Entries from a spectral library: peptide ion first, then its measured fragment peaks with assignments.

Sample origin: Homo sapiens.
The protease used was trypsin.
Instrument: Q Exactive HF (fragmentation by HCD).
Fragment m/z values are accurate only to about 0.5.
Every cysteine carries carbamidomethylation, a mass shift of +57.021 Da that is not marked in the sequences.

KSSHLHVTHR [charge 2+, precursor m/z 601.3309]
129.2 271
164.9 255
175.2 422 y1
225.1 237
235.1 237
413.2 353 y3
430.9 495
448.9 285
450.0 290
458.0 302
465.2 231
475.2 237
484.1 278
489.0 269
493.9 360 y8^2
498.0 258
512.1 311
515.7 296
516.7 460
520.9 254
523.0 256
525.6 282
526.6 224
527.7 229
528.7 268
533.9 222
537.3 486 y9^2
539.8 229
551.7 239
564.9 247
565.9 226
583.0 551
583.9 481
592.5 452 precursor-H2O^2
636.5 260
649.3 999 y5
762.5 475 y6
832.7 258
833.5 260
899.7 249
Probability: 99%